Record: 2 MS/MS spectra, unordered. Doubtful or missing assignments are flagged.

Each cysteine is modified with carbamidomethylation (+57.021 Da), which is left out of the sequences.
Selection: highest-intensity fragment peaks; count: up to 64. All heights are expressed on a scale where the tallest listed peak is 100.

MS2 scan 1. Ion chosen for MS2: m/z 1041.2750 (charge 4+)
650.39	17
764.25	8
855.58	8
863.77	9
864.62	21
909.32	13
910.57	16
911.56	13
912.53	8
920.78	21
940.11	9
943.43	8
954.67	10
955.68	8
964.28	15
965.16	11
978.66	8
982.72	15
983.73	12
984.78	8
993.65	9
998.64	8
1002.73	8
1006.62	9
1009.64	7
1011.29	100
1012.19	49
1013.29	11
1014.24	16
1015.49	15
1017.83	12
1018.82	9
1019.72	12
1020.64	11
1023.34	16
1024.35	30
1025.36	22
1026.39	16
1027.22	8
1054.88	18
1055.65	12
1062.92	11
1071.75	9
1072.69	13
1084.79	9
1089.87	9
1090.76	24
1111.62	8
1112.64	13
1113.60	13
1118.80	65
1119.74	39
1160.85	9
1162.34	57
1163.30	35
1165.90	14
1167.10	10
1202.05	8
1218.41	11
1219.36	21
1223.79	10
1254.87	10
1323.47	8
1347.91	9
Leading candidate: [+26.0157]-LAVVSTANQDSPLM[+15.9949]GEAISGASGFPILGLDVWEHAYYLK, probability 25%; or other, probability 75%
Peak assignments:
- 982.72: y16²⁺
- 1011.29: y17²⁺
- 1118.80: y20²⁺
- 1162.34: y21²⁺
- 910.57: b9
- 1112.64: b11
- 964.28: b19²⁺
- 1071.75: b22²⁺
- 650.39: b7-H2O

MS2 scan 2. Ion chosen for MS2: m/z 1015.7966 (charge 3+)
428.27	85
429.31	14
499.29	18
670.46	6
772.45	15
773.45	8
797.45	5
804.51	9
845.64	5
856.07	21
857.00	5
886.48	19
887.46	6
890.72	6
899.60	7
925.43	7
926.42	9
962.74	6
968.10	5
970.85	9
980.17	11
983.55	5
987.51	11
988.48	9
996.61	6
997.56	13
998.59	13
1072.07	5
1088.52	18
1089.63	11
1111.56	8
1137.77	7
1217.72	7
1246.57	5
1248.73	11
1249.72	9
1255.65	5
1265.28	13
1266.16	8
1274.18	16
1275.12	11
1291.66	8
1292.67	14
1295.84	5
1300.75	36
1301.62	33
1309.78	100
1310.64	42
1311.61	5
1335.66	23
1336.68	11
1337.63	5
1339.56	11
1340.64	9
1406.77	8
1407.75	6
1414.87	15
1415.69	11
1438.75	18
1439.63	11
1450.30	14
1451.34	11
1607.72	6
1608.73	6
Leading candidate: GAN[+0.9840]FDKYEGQDIVSNASCTTNCLAPLAK, probability 80%; or GANFDKYEGQ[+0.9840]DIVSNASCTTNCLAPLAK, probability 10%
Peak assignments for the leading candidate:
- 428.27: y4
- 499.29: y5
- 772.45: y7
- 886.48: y8
- 987.51: y9
- 1088.52: y10
- 1248.73: y11
- 1335.66: y12
- 1406.77: y13
- 1607.72: y15
- 804.51: y15²⁺
- 968.10: y18²⁺
- 797.45: b7
- 926.42: b8
- 983.55: b9
- 1111.56: b10
- 1339.56: b12
- 670.46: b12²⁺
- 1438.75: b13
- 856.07: b16²⁺
- 899.60: b17²⁺
- 1137.77: b21²⁺
- 1217.72: b22²⁺
- 1274.18: b23²⁺
- 1309.78: b24²⁺
- 1414.87: b26²⁺
- 1300.75: b24-H2O²⁺
- 970.85: b18-NH3²⁺ or b18-H2O²⁺
- 1450.30: b27²⁺ or y26-H2O²⁺
- 429.31: y4 iso1
- 773.45: y7 iso1
- 887.46: y8 iso1
- 1089.63: y10 iso1
- 1249.72: y11 iso1
- 1336.68: y12 iso1
- 1340.64: b12 iso1
- 1407.75: y13 iso1
- 1439.63: b13 iso1
- 1608.73: y15 iso1

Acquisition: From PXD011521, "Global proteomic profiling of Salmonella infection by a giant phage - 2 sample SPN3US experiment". The digestion used trypsin. Source instrument: LTQ Orbitrap Velos. Fragment m/z values are accurate only to about 0.5.